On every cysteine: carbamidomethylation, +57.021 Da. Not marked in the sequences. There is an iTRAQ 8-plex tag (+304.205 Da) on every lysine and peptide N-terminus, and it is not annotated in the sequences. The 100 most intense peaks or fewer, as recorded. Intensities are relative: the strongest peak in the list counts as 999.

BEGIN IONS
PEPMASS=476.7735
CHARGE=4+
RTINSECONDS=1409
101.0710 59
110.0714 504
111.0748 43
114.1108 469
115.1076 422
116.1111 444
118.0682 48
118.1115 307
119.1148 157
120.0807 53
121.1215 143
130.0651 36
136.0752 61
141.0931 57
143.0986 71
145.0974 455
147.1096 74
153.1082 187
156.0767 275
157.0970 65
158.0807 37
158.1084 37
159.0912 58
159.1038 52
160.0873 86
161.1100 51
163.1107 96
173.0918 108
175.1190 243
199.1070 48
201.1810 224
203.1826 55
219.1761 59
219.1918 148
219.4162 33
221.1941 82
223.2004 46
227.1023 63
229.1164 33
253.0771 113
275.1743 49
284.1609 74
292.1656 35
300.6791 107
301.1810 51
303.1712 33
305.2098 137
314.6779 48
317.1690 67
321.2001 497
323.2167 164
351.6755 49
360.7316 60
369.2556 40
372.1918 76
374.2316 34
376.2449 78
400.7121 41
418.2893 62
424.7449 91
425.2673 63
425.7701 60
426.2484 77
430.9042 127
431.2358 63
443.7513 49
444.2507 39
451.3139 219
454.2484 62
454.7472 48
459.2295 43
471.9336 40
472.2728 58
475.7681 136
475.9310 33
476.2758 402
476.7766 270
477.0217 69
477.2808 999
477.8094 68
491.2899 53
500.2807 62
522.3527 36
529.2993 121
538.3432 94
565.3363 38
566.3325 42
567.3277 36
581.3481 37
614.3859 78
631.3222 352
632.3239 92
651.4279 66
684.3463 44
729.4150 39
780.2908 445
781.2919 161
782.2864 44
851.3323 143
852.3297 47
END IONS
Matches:
- WHDKDYK	0.99
Mods: only the fixed ones | Formula: C67[13C]21H134N21[15N]3O22 | Precursor mass error: -3.7 ppm | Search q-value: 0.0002 | Taxon: Penaeus vannamei | Order not shown by the fragments: none
Ions assigned: 110.07 Imm-H, 114.11 reporter, 116.11 reporter, 115.11 reporter, 118.11 reporter, 476.78 p++++, 451.31 y1, 119.11 reporter, 121.12 reporter, 305.21 intact tag, 430.90 b5+++, 614.39 y2, 426.25 y5+++, 372.19 b3++, 431.24 b5+++ isotope, 136.08 Imm-Y, 472.27 p-H2O++++, 159.09 Imm-W, 491.29 b1, 314.68 b2++, 111.07 Imm-H isotope, 471.93 y6+++, 729.42 y3, 581.35 y4++

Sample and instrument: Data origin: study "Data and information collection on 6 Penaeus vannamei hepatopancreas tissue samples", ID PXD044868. The sample was sourced from Penaeus vannamei. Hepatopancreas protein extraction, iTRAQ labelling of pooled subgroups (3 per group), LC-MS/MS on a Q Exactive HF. Recorded for this sample: material: hepatopancreas; treatment: white spot syndrome virus infection; time: 12 h post infection. Digested with trypsin. Run on Q Exactive HF.